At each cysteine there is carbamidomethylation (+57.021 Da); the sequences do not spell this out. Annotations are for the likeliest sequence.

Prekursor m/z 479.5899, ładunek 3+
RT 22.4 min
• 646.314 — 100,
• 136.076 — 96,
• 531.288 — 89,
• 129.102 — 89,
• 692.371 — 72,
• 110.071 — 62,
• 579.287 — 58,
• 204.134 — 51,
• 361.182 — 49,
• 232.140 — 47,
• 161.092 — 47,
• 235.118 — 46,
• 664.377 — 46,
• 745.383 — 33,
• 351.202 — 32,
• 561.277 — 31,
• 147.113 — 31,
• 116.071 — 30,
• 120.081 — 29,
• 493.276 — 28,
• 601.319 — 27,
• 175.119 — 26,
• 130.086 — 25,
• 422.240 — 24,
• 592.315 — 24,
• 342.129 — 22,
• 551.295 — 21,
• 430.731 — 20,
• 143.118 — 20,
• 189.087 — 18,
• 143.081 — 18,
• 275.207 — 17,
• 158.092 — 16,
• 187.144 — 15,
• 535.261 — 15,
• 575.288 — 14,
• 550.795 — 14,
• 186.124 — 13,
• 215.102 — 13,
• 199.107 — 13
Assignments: 175.119 [y1 +R] | 232.140 [y2 +G] | 361.182 [y3 +E] | 531.288 [y5 +GI] | 646.314 [y6 +D] | 745.383 [y7 +V] | 158.092 [b3²⁺ +GRT] | 579.287 [b5 +YT] | 692.371 [b6 +I] | 561.277 [b5-H2O] | 551.295 [a5] | 664.377 [a6] | 215.102 [int VD] | 136.076 [immonium Y]
Potential peptides:
- GRTYTIVDGIEGR [99%]
Formula: C61H101N19O21
Monoisotopic mass: 1435.7419 Da
Explained intensity: 48%
Bonds covered: 8 of 12
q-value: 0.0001
Residues the ladder does not order: G1-T3, Y4-T5, G9-I10

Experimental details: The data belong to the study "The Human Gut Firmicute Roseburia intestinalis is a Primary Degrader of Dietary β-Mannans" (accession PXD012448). The biological source of the sample is Roseburia intestinalis L1-82. Experimental condition: strain: L1-82; genome: PRJNA30005; medium: YCFA with 0.5% glucose; time: mid-exponential phase. Digestion was done with trypsin. The fragmentation method was HCD, and the measurements were made on Q Exactive.